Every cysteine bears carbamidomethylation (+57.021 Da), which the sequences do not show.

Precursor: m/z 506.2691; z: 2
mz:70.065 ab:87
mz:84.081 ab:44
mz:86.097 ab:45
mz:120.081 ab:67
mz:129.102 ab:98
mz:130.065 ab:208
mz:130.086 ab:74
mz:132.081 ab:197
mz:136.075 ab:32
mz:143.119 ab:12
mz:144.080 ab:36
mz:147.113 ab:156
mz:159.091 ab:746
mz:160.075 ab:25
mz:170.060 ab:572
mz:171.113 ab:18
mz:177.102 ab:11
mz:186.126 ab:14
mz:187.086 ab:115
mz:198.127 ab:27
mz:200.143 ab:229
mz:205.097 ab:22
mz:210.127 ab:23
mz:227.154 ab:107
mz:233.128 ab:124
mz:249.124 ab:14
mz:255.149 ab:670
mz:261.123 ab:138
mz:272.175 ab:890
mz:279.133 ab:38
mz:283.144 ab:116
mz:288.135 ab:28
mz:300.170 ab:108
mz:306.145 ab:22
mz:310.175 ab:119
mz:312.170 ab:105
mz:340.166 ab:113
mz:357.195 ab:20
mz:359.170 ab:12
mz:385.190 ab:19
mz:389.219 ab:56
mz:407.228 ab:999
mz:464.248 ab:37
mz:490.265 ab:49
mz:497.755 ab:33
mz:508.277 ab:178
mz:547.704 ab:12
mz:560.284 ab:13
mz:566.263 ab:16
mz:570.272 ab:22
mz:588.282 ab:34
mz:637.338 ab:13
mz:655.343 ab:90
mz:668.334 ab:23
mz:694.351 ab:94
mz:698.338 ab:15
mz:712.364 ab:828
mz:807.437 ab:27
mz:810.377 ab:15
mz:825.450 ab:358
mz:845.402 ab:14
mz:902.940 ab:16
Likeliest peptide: WLGFTPYK
P(correct): 99%
Precursor error: +1.1 ppm; Explained intensity: 66%; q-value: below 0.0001; Species: Sordaria macrospora; Order not shown by the fragments: none
Peaks accounted for:
mz:70.065 ab:87 [imm. P]
mz:84.081 ab:44 [imm. K-NH3]
mz:86.097 ab:45 [imm. L/I]
mz:120.081 ab:67 [imm. F]
mz:129.102 ab:98 [y1-H2O]
mz:130.065 ab:208 [?]
mz:130.086 ab:74 [y1-NH3]
mz:132.081 ab:197 [?]
mz:136.075 ab:32 [imm. Y]
mz:143.119 ab:12 [internal LG-CO]
mz:144.080 ab:36 [?]
mz:147.113 ab:156 [y1]
mz:159.091 ab:746 [imm. W]
mz:160.075 ab:25 [?]
mz:170.060 ab:572 [?]
mz:171.113 ab:18 [internal LG]
mz:177.102 ab:11 [internal GF-CO]
mz:186.126 ab:14 [?]
mz:187.086 ab:115 [?]
mz:198.127 ab:27 [?]
mz:200.143 ab:229 [?]
mz:205.097 ab:22 [internal GF]
mz:210.127 ab:23 [?]
mz:227.154 ab:107 [?]
mz:233.128 ab:124 [internal PY-CO]
mz:249.124 ab:14 [internal FT]
mz:255.149 ab:670 [?]
mz:261.123 ab:138 [internal PY]
mz:272.175 ab:890 [a2]
mz:279.133 ab:38 [?]
mz:283.144 ab:116 [?]
mz:288.135 ab:28 [internal GFT-H2O]
mz:300.170 ab:108 [b2]
mz:306.145 ab:22 [internal GFT]
mz:310.175 ab:119 [y2]
mz:312.170 ab:105 [?]
mz:340.166 ab:113 [?]
mz:357.195 ab:20 [b3]
mz:359.170 ab:12 [?]
mz:385.190 ab:19 [?]
mz:389.219 ab:56 [y3-H2O]
mz:407.228 ab:999 [y3]
mz:464.248 ab:37 [?]
mz:490.265 ab:49 [y4-H2O]
mz:497.755 ab:33 [precursor-NH3^2]
mz:508.277 ab:178 [y4]
mz:547.704 ab:12 [?]
mz:560.284 ab:13 [?]
mz:566.263 ab:16 [?]
mz:570.272 ab:22 [?]
mz:588.282 ab:34 [?]
mz:637.338 ab:13 [y5-H2O]
mz:655.343 ab:90 [y5]
mz:668.334 ab:23 [?]
mz:694.351 ab:94 [y6-H2O]
mz:698.338 ab:15 [?]
mz:712.364 ab:828 [y6]
mz:807.437 ab:27 [y7-H2O]
mz:810.377 ab:15 [?]
mz:825.450 ab:358 [y7]
mz:845.402 ab:14 [?]
mz:902.940 ab:16 [?]

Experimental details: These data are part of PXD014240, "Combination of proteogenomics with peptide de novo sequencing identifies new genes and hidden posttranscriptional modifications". Organism of origin: Sordaria macrospora. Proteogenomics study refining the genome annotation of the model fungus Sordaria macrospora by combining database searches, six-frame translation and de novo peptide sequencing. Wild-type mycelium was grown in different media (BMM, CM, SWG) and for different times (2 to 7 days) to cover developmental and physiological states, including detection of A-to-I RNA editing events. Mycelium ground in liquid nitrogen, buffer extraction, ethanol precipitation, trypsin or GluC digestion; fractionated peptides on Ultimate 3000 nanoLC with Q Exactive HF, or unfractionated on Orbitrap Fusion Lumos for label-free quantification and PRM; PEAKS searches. Recorded for this sample: strain: R19027 (wild type); genotype: wild type; genome: PRJNA391581; material: mycelium; time: 7 days; medium: BMM liquid medium; method: trypsin digestion, pH 8. Proteins were cut into peptides with trypsin.